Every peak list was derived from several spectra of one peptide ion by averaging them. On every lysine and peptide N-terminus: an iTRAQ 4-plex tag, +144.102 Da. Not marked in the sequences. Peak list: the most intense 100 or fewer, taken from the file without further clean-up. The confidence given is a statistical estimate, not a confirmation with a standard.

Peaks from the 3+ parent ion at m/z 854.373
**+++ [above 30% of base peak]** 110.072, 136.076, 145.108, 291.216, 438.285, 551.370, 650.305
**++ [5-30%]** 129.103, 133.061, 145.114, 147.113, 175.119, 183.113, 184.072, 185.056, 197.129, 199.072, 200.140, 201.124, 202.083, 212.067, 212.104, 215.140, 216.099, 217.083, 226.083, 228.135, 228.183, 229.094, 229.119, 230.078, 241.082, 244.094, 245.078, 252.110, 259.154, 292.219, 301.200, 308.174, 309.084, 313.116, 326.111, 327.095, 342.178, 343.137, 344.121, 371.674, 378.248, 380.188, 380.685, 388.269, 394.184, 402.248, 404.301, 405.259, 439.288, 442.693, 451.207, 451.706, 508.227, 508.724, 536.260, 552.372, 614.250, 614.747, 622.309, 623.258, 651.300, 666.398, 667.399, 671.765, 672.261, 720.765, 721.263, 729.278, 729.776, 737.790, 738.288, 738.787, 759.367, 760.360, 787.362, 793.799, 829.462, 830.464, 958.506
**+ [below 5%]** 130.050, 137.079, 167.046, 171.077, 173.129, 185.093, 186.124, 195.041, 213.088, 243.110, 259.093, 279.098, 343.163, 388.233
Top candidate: YNNNHNNNDDDEEYDIFK (confidence 99%)
PTMs: only the fixed ones; Monoisotopic mass: 2560.0982 Da; Matched intensity: 68%; Backbone bonds with an ion: 13 of 17; Residues whose order the peaks leave open: N8-D11
Peaks accounted for:
m/z 110.072: immonium H
m/z 136.076: immonium Y
m/z 137.079: immonium Y 13C
m/z 145.108: intact tag
m/z 201.124: int. DI-CO
m/z 202.083: int. ND-CO
m/z 217.083: int. DE-CO
m/z 229.094: int. NN
m/z 229.119: int. DI
m/z 230.078: int. ND
m/z 241.082: int. EE-H2O
m/z 245.078: int. DE
m/z 252.110: int. NH
m/z 259.093: int. EE
m/z 279.098: int. YD
m/z 291.216: y1
m/z 292.219: y1 13C
m/z 308.174: b1
m/z 343.137: int. NNN
m/z 344.121: int. NND
m/z 394.184: b5++
m/z 438.285: y2
m/z 439.288: y2 13C
m/z 442.693: b6-NH3++
m/z 451.207: b6++
m/z 451.706: b6++ 13C
m/z 508.227: b7++
m/z 508.724: b7++ 13C
m/z 536.260: b3
m/z 551.370: y3
m/z 552.372: y3 13C
m/z 614.250: b9-NH3++
m/z 614.747: b9-NH3++ 13C
m/z 622.309: a4
m/z 650.305: b4
m/z 651.300: b4 13C
m/z 666.398: y4
m/z 667.399: y4 13C
m/z 671.765: b10-NH3++
m/z 672.261: b10-NH3++ 13C
m/z 729.278: b11-NH3++
m/z 729.776: b11-NH3++ 13C
m/z 737.790: b11++
m/z 738.288: b11++ 13C
m/z 738.787: b11++ 13C2
m/z 759.367: a5
m/z 760.360: a5 13C
m/z 787.362: b5
m/z 793.799: b12-NH3++
m/z 829.462: y5
m/z 830.464: y5 13C
m/z 958.506: y6

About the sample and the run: Sample source (organism): Plasmodium falciparum. Fragmentation mode: HCD.